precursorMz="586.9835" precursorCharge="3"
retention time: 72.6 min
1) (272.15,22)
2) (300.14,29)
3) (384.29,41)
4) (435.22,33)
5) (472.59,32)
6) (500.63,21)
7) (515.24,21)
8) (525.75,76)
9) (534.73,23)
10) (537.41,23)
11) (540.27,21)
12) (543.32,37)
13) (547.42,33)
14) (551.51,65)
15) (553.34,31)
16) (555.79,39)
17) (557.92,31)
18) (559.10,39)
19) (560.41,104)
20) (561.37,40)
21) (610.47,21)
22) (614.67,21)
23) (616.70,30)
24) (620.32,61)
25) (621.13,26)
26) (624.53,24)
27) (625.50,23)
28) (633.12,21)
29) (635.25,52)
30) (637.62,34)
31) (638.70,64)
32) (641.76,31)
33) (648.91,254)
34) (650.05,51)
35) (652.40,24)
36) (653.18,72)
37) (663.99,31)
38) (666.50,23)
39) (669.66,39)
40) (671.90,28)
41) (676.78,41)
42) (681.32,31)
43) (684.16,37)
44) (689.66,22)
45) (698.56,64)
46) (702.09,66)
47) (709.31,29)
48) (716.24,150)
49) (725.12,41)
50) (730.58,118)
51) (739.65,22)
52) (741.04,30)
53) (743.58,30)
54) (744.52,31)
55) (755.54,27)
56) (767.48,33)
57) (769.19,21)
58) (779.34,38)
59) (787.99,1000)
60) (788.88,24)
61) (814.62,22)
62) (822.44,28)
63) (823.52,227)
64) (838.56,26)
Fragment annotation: 300.14 [b(3)]; 620.32 [y(5)]; 621.13 [y(5) iso1]; 648.91 [y(11) 2+]; 709.31 [b(6)]; 730.58 [y(12) 2+]; 767.48 [y(6)]; 787.99 [y(13) 2+]; 822.44 [b(7)]; 823.52 [y(14) 2+]
Proposed peptide: LADYFVLVAFGPH[Carbamidomethyl]PR
Confidence: more likely than not, 70%

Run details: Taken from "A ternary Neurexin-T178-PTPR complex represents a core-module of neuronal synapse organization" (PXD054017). The study covers Mus musculus and Rattus norvegicus. Experimental condition: material: brain membrane fraction; treatment: affinity purification with anti-RTN4R; method: Orbitrap Elite, CID top10. Peptides were produced with trypsin as the protease. Fragment m/z values are accurate only to about 0.5.